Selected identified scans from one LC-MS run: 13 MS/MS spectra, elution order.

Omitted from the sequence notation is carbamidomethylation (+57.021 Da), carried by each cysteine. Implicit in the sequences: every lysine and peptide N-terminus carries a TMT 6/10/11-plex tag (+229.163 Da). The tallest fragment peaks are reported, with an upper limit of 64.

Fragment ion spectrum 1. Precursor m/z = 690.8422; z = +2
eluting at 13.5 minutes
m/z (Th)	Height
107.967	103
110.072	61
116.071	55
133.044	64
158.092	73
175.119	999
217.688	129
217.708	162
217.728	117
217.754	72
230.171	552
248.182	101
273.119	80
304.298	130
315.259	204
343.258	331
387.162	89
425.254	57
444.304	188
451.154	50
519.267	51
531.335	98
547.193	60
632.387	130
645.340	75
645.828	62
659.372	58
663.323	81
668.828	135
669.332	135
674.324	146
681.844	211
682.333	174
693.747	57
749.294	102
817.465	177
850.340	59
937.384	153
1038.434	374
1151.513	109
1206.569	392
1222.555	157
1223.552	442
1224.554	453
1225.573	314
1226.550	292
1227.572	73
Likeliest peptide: LTSTGQCNDR
Confidence: 99%
Peak labels:
133.04 → immonium C(cam)
158.09 → y1-17
175.12 → y1
230.17 → cleaved tag
273.12 → y2-17
315.26 → a1
343.26 → b1
387.16 → y3-17
444.30 → b2
531.34 → b3
547.19 → y4-17
632.39 → b4
681.84 → precursor-18^2+
682.33 → precursor-17^2+
749.29 → y6
817.47 → b6
850.34 → y7
937.38 → y8
1038.43 → y9
1206.57 → b9

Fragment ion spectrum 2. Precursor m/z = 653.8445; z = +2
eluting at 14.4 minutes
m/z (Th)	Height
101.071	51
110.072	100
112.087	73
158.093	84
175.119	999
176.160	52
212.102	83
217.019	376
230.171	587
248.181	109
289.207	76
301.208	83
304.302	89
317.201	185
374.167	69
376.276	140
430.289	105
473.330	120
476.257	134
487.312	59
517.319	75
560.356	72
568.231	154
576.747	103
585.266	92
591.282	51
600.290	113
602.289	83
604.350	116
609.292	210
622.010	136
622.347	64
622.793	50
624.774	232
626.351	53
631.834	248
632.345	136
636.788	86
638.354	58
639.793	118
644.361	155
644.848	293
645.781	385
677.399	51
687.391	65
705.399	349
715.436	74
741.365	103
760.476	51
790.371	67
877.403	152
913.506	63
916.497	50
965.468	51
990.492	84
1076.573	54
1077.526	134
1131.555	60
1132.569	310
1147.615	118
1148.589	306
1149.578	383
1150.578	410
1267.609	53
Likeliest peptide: SLSSTPNTDR
Confidence: 99%
Peak labels:
112.09 → immonium R-17
158.09 → y1-17
175.12 → y1
230.17 → cleaved tag
289.21 → a1
317.20 → b1
374.17 → y3-17
430.29 → b2
517.32 → b3
585.27 → y5-17
602.29 → y5
604.35 → b4
644.85 → precursor-18^2+
687.39 → b5-18
705.40 → b5
790.37 → y7
877.40 → y8
916.50 → b7
990.49 → y9
1132.57 → b9

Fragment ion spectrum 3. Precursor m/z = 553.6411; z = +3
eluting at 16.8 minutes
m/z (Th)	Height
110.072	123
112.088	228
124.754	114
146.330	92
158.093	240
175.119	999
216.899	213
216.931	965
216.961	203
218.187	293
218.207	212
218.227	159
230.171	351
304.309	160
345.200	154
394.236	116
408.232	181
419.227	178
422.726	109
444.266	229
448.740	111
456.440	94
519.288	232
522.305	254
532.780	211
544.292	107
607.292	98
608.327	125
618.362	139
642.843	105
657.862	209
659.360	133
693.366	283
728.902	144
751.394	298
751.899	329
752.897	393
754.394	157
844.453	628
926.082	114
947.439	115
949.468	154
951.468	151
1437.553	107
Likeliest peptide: DVTNRPEVGSTVR
Confidence: 99%
Peak labels:
112.09 → immonium R-17
158.09 → y1-17
175.12 → y1
230.17 → cleaved tag
345.20 → b1
408.23 → b5^2+
422.73 → y8^2+
444.27 → b2
519.29 → y5
608.33 → y11^2+
618.36 → y6
642.84 → b10^2+
657.86 → y12^2+
659.36 → b4
693.37 → b11^2+
844.45 → y8

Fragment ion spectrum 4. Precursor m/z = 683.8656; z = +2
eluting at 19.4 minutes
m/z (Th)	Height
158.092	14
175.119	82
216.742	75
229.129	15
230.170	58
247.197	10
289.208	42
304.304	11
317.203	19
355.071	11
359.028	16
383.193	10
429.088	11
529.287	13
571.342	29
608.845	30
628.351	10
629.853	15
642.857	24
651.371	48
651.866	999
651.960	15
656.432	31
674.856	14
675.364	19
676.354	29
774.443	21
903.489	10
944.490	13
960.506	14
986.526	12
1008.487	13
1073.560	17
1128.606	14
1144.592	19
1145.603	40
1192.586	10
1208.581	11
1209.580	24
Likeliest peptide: SM(ox)EVSTQLAR
Confidence: 90%
Peak labels:
158.09 → y1-17
175.12 → y1
229.13 → y2-17
230.17 → cleaved tag
289.21 → a1
317.20 → b1
628.35 → b4-64
651.87 → precursor-64^2+
674.86 → precursor-18^2+
675.36 → precursor-18^2+ isotope
774.44 → y7
903.49 → y8
944.49 → b7-64
986.53 → y9-64
1008.49 → b7
1128.61 → b9-64

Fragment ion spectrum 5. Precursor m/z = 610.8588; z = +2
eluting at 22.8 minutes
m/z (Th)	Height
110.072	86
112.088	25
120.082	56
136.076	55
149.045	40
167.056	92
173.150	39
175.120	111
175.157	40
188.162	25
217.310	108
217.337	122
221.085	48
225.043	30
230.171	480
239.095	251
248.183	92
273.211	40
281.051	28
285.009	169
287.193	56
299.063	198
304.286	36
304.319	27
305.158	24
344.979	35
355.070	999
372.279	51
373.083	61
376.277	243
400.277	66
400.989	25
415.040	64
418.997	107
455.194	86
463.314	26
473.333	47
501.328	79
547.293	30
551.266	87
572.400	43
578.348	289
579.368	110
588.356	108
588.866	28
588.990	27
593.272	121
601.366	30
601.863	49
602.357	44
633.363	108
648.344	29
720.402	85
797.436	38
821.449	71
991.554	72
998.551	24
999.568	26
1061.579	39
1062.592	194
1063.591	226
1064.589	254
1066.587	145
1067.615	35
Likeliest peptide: GLTSPCK
Confidence: 90%
Peak labels:
230.17 → cleaved tag
287.19 → b1
372.28 → a2
376.28 → y1
400.28 → b2
473.33 → a3
501.33 → b3
588.36 → b4
601.86 → precursor-18^2+
602.36 → precursor-17^2+
633.36 → y3
720.40 → y4
821.45 → y5

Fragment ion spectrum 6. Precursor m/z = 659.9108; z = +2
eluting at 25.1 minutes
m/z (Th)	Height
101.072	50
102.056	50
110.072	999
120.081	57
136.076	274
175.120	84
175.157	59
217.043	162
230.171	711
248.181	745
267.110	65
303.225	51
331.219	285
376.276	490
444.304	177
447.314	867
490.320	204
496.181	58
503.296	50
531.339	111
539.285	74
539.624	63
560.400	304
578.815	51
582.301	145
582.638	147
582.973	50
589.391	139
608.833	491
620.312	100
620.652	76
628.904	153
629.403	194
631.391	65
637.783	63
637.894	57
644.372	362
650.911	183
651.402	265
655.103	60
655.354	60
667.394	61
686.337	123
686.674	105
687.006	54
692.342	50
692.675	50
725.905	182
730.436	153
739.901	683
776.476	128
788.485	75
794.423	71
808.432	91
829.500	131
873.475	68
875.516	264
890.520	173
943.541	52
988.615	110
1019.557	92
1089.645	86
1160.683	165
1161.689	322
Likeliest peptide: TISQAVNK
Confidence: 99%
Peak labels:
101.07 → immonium Q
230.17 → cleaved tag
303.23 → a1
331.22 → b1
376.28 → y1
444.30 → b2
490.32 → y2
531.34 → b3
589.39 → y3
651.40 → precursor-17^2+
730.44 → b5
788.49 → y5
829.50 → b6
875.52 → y6
943.54 → b7

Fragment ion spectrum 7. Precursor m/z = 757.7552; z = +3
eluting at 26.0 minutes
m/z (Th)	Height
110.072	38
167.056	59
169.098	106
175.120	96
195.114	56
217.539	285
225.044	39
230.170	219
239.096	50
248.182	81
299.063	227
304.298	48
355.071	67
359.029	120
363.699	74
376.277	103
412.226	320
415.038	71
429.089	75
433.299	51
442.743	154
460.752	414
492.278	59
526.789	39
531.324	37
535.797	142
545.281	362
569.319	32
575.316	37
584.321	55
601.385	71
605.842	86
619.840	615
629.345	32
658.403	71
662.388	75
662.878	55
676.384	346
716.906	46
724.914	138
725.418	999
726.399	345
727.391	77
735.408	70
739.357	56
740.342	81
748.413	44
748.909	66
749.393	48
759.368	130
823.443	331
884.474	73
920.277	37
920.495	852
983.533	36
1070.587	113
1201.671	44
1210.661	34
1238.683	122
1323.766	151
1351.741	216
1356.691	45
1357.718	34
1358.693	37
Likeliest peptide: ARPAGSDVSPALPPPAASQPR
Confidence: 99%
Peak labels:
169.10 → int PA
175.12 → y1
195.11 → int PP
230.17 → cleaved tag
363.70 → y7^2+
412.23 → y8^2+
442.74 → b7^2+
460.75 → y9^2+
492.28 → b8^2+
526.79 → b9-18^2+
535.80 → b9^2+
575.32 → b10-18^2+
584.32 → b10^2+
619.84 → b11^2+
629.35 → y6
676.38 → b12^2+
724.91 → b13^2+
726.40 → y7
823.44 → y8
884.47 → b7
920.50 → y9
1070.59 → b9
1201.67 → y12
1238.68 → b11
1323.77 → a12
1351.74 → b12

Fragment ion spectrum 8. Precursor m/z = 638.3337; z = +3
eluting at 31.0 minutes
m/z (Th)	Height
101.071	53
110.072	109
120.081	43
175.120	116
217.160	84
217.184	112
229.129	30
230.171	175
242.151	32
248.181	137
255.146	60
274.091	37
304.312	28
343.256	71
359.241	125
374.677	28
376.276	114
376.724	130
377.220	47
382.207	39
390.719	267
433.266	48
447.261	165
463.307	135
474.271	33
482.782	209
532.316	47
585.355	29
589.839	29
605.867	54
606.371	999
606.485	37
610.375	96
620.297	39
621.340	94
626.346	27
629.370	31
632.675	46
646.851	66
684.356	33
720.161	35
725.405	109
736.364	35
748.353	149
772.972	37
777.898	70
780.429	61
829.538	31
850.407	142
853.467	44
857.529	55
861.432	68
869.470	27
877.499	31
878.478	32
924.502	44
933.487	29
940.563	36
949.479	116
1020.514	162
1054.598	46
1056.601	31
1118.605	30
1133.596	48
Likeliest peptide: M(ox)QDQLQAQDFSK
Confidence: 99%
Peak labels:
101.07 → immonium Q
120.08 → immonium F
230.17 → cleaved tag
376.28 → y1
463.31 → y2
610.38 → y3
620.30 → b3
684.36 → b4-64
725.41 → y4
748.35 → b4
853.47 → y5
861.43 → b5
924.50 → y6
Further peaks fit a co-eluting peptide: RGEAHLAVNDFDLAR (3+), giving y1 175.12, y3 359.24, y4 474.27, y5 621.34, y6 736.36, b5 780.43, y7 850.41, y8 949.48, y9 1020.51, y10 1133.60

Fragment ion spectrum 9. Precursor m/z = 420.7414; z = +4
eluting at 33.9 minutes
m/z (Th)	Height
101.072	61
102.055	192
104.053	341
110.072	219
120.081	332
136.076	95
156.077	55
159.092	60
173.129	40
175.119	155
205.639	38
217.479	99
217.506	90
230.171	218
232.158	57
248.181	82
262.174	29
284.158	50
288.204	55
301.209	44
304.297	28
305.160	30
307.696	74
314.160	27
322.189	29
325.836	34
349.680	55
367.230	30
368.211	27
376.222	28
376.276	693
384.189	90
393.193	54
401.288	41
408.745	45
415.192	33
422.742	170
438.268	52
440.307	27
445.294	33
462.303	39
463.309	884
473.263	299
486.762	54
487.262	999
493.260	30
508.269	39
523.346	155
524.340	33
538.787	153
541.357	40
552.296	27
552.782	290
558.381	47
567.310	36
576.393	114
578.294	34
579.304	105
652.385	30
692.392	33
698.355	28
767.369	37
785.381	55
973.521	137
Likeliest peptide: LRDTEEMLSK
Confidence: 99%
Peak labels:
102.06 → immonium E
104.05 → immonium M
230.17 → cleaved tag
232.16 → y2^2+
307.70 → b3^2+
376.28 → y1
422.74 → b5^2+
445.29 → y2-18
463.31 → y2
487.26 → b6^2+
552.78 → b7^2+
558.38 → y3-18
576.39 → y3
973.52 → b6

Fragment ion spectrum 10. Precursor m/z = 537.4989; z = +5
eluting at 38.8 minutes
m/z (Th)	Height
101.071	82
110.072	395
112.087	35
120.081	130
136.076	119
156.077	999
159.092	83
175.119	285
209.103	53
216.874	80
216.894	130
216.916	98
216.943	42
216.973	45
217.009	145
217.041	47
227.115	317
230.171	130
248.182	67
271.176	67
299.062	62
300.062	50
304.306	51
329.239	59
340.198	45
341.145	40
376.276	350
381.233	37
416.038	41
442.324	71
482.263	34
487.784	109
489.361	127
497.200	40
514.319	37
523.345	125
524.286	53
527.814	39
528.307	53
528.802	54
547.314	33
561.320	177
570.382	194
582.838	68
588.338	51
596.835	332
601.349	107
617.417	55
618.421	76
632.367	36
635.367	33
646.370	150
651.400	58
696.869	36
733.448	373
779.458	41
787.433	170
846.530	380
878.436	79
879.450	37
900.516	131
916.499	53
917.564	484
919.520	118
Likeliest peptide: EKEEFAVPENSSVQQFK
Confidence: 99%
Peak labels:
101.07 → immonium Q
120.08 → immonium F
230.17 → cleaved tag
376.28 → y1
487.78 → b4^2+
523.35 → y2
561.32 → b5^2+
596.84 → b6^2+
646.37 → b7^2+
651.40 → y3
696.87 → y10^2+
779.46 → y4

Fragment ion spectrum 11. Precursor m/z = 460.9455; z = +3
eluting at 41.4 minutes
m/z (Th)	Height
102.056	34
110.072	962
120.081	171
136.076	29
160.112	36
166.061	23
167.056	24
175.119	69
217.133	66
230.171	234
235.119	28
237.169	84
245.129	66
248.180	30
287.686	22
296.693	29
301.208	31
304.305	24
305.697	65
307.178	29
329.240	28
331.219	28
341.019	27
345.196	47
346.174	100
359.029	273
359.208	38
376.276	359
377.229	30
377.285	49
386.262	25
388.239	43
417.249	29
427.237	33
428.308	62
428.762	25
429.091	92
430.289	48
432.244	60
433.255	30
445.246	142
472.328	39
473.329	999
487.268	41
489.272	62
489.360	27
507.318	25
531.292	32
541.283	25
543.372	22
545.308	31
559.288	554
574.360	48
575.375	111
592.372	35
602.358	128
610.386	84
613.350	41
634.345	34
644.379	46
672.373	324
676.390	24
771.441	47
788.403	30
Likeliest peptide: TGVHFHPK
Confidence: 85%
Peak labels:
110.07 → immonium H
120.08 → immonium F
230.17 → cleaved tag
235.12 → int HP
237.17 → y2^2+
305.70 → y3^2+
331.22 → b1
376.28 → y1
388.24 → b2
473.33 → y2
610.39 → y3
771.44 → b5

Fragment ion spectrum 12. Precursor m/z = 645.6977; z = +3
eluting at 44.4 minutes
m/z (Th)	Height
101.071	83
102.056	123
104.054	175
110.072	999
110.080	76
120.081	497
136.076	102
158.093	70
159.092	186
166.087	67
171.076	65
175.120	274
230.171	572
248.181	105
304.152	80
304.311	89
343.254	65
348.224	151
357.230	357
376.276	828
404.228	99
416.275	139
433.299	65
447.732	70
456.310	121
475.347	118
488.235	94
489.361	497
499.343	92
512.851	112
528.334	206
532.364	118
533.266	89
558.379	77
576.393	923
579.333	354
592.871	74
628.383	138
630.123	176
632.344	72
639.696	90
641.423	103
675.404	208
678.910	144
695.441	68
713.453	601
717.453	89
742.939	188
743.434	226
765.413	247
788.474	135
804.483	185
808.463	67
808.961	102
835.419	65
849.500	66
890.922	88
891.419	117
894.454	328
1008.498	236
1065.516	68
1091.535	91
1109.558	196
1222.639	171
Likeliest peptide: SVYWENTLHSLK
Confidence: 99%
Peak labels:
102.06 → immonium E
110.07 → immonium H
136.08 → immonium Y
159.09 → immonium W
230.17 → cleaved tag
348.22 → y4-18^2+
357.23 → y4^2+
376.28 → y1
416.28 → b2
489.36 → y2
558.38 → y3-18
576.39 → y3
579.33 → b3
639.70 → precursor-18^3+
695.44 → y4-18
713.45 → y4
765.41 → b4
894.45 → b5
1008.50 → b6
1091.54 → b7-18
1109.56 → b7
1222.64 → b8

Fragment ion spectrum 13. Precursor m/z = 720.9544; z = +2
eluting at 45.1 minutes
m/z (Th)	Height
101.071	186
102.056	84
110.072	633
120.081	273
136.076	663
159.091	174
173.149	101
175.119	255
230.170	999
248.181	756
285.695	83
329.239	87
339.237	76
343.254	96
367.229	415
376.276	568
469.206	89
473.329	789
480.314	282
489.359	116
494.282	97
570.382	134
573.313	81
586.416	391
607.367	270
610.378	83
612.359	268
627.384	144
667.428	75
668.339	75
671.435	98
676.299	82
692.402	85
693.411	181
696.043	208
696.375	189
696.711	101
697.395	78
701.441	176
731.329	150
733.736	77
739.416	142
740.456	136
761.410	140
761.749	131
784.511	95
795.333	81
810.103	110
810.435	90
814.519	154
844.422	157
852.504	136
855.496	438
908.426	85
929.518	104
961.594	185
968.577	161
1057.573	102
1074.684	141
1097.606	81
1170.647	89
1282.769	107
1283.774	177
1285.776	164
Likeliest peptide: HLFLDLPK
Confidence: 99%
Peak labels:
110.07 → immonium H
120.08 → immonium F
230.17 → cleaved tag
339.24 → a1
367.23 → b1
376.28 → y1
473.33 → y2
480.31 → b2
586.42 → y3
627.38 → b3
701.44 → y4
814.52 → y5
855.50 → b5
961.59 → y6
968.58 → b6
1074.68 → y7
Further peaks fit a co-eluting peptide: QLETIDQLHLEYAK (3+), giving y3 610.38, y4 739.42, y5 852.50, b6 929.52, b7 1057.57

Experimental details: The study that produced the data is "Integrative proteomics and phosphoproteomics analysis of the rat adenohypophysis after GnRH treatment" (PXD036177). The sample comes from Rattus norvegicus. The sample: material: adenohypophysis; multiplexed conditions: negative control and GnRH (gonadorelin) treated. Enzyme: trypsin. Instrument used: Q Exactive HF. Fragmentation used: HCD.